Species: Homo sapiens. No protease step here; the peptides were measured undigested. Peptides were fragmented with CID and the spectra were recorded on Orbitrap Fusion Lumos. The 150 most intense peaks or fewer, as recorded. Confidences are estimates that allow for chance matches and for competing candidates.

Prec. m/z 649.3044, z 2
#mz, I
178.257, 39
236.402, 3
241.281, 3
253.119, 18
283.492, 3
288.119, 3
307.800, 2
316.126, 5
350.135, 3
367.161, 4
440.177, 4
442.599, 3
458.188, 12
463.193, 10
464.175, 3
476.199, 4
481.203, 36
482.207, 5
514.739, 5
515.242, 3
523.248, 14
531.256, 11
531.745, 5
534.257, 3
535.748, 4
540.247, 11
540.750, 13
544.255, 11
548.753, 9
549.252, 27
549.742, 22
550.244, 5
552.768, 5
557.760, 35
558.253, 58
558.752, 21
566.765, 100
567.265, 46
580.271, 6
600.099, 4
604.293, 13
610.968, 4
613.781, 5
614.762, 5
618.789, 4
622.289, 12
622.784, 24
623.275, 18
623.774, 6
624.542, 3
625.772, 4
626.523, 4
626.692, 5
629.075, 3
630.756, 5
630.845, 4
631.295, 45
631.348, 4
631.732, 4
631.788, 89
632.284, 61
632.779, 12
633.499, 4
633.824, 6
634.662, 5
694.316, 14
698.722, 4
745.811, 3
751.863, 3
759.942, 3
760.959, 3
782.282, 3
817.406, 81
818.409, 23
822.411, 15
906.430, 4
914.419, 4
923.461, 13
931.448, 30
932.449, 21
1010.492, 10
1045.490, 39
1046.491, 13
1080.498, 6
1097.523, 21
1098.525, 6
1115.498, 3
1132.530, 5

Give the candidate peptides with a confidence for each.
AESSTKNVNNSF 99%

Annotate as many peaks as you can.
m/z 566.765: b11^2+
m/z 817.406: b8
m/z 558.253: b11-NH3^2+
m/z 567.265: b11^2+ M+1
m/z 1045.490: b10
m/z 481.203: y4
m/z 557.760: b11-H2O^2+
m/z 931.448: b9
m/z 818.409: b8 M+1
m/z 932.449: b9 M+1
m/z 558.752: b11-NH3^2+ M+1
m/z 1097.523: y10
m/z 253.119: y2
m/z 822.411: y7
m/z 694.316: y6
m/z 523.248: b10^2+
m/z 923.461: y8
m/z 604.293: b6
m/z 540.750: y10-NH3^2+
m/z 1046.491: b10 M+1
m/z 458.188: b5-H2O
m/z 1010.492: y9
m/z 463.193: y4-H2O
m/z 1098.525: y10 M+1
m/z 580.271: y5
m/z 1080.498: y10-NH3
m/z 482.207: y4 M+1
m/z 1132.530: b11
m/z 613.781: y11^2+
m/z 514.739: b10-NH3^2+
m/z 316.126: int. NNS
m/z 476.199: b5
m/z 914.419: b9-NH3
m/z 367.161: y3
m/z 906.430: y8-NH3
m/z 1115.498: b11-NH3
m/z 464.175: y4-NH3
m/z 515.242: b10-NH3^2+ M+1
m/z 350.135: y3-NH3
m/z 288.119: b3

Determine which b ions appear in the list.
b3, b5, b6, b8, b9, b10 and b11.

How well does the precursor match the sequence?
Against the calculated m/z of 649.3046, the error is -0.3 ppm.